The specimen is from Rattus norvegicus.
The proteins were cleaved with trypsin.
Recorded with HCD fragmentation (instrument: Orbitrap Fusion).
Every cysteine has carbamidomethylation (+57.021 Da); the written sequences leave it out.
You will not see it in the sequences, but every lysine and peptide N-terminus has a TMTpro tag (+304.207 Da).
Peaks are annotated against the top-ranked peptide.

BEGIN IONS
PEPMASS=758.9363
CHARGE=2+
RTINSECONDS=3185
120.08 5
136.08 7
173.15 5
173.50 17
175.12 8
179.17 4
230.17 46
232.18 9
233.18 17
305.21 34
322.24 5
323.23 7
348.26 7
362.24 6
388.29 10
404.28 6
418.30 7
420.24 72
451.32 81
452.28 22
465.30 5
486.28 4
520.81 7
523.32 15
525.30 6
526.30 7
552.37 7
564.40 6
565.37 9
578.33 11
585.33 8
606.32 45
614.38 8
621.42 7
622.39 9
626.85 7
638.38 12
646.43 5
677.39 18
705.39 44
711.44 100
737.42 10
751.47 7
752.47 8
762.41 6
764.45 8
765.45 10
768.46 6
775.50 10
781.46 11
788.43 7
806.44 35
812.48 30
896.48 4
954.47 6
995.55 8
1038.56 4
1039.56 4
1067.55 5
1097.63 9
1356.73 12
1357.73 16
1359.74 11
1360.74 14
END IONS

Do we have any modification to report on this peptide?
No modifications to list.

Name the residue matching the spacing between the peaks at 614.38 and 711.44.
The spacing comes out at 97.06. That corresponds to proline (P), residue mass 97.05.

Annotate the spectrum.
451.32 -> y1 | 614.38 -> y2 | 711.44 -> y3 | 812.48 -> y4 | 1097.63 -> y6 | 420.24 -> b1 | 606.32 -> b2 | 705.39 -> b3 | 806.44 -> b4 | 788.43 -> b4-H2O | 578.33 -> a2 | 677.39 -> a3 | 136.08 -> immonium Y | 305.21 -> cleaved tag

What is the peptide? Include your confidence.
DWVTPYK, 99%

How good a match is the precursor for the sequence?
The calculated m/z is 758.9364, so the error is -0.1 ppm.

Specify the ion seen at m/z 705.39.
The ion b3 gives the peak at m/z 705.39; it corresponds to the first 3 residues (DWV), charge 1+.

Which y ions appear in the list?
y1, y2, y3, y4 and y6.